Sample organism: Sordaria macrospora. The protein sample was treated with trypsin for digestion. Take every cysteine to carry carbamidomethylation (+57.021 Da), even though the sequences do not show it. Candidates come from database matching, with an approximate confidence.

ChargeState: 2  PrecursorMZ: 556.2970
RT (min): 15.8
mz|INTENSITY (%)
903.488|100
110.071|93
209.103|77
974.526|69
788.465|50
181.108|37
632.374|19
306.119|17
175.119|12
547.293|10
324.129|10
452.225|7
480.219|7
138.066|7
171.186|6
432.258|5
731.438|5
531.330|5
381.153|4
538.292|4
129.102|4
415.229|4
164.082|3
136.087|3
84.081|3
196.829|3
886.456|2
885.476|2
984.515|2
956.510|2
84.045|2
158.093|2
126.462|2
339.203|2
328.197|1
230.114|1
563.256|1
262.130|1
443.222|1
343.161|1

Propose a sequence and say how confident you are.
1) HADGVTVSGLR [high]

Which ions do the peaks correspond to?
175.119  y1
432.258  y4
531.330  y5
632.374  y6
731.438  y7
788.465  y8
903.488  y9
974.526  y10
209.103  b2
324.129  b3
381.153  b4
480.219  b5
158.093  y1-NH3
328.197  y3-NH3
415.229  y4-NH3
885.476  y9-H2O
886.456  y9-NH3
956.510  y10-H2O
306.119  b3-H2O
563.256  b6-H2O
181.108  a2
452.225  a5
547.293  prec-H2O²⁺
343.161  internal ADGV
110.071  imm H

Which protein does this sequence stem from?
3'(2'),5'-bisphosphate nucleotidase (SMACR_04112, A0A8S8ZIN2), residues 250 to 260.

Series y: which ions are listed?
y1, y4, y5, y6, y7, y8, y9 and y10.

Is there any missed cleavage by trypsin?
There are none.

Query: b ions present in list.
b2, b3, b4 and b5.